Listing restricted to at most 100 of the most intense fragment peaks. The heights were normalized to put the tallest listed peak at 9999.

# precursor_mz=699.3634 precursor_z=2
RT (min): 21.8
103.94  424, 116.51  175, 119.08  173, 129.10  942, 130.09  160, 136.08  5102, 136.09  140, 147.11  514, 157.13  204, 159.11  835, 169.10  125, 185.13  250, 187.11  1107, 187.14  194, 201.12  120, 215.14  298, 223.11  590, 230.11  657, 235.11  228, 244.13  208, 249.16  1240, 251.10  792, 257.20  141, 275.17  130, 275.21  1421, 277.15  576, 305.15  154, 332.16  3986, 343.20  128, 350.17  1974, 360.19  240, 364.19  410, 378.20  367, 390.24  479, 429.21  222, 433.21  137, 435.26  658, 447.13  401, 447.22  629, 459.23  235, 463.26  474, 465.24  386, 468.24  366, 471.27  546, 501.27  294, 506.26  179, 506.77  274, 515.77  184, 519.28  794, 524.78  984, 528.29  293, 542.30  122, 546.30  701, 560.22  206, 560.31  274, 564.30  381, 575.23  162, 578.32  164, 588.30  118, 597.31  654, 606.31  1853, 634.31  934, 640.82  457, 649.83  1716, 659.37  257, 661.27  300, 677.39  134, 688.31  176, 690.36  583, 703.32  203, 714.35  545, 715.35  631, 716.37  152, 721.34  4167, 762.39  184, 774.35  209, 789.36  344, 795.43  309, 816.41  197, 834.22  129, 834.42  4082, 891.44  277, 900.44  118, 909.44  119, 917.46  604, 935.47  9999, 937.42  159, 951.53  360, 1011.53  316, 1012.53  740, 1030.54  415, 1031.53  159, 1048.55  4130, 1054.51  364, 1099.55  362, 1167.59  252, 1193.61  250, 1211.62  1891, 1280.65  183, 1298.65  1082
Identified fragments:
129.10 y_1-H2O
130.09 y_1-NH3
136.08 immonium Y
147.11 y_1
159.11 a_2
169.10 b_2-H2O
187.11 b_2
201.12 int LS
215.14 int LT
223.11 int SY-CO
244.13 int DK
249.16 int YL-CO
251.10 int SY
257.20 y_2-H2O
275.21 y_2
277.15 int YL
332.16 b_3-H2O
350.17 b_3
360.19 int YLT-H2O
364.19 int SYL
378.20 int YLT
390.24 y_3
435.26 a_4
447.13 int SDED
459.23 y_8-H2O++
463.26 b_4
465.24 int SYLT
468.24 y_8++
501.27 y_4-H2O
515.77 y_9-H2O++
519.28 y_4
524.78 y_9++
546.30 b_5-H2O
564.30 b_5
597.31 y_10-H2O++
606.31 y_10++
634.31 y_5
640.82 y_11-H2O++
649.83 y_11++
677.39 b_6
690.36 parent-H2O++
703.32 y_6-H2O
721.34 y_6
816.41 y_7-H2O
834.42 y_7
917.46 y_8-H2O
935.47 y_8
1030.54 y_9-H2O
1031.53 y_9-NH3
1048.55 y_9
1193.61 y_10-H2O
1211.62 y_10
1280.65 y_11-H2O
1298.65 y_11
Match: VSYLTLSDEDKK (0.99)
PTMs: none; Elemental formula: C61H100N14O23; Calculated monoisotopic mass: 1396.7086 Da; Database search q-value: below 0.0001; From protein: (P)ppGpp synthetase I, SpoT/RelA (Celly_0277, F0RH74); Location: 23-34

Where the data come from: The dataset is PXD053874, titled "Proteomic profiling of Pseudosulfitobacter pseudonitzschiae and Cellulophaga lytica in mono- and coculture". Species listed for the study: Cellulophaga lytica and Pseudosulfitobacter pseudonitzschiae. The sample: material: cells from agar colonies; medium: RMAR agar (1.2% agar). Digestion enzyme: trypsin. The fragmentation method was HCD, and the measurements were made on Orbitrap Exploris 480.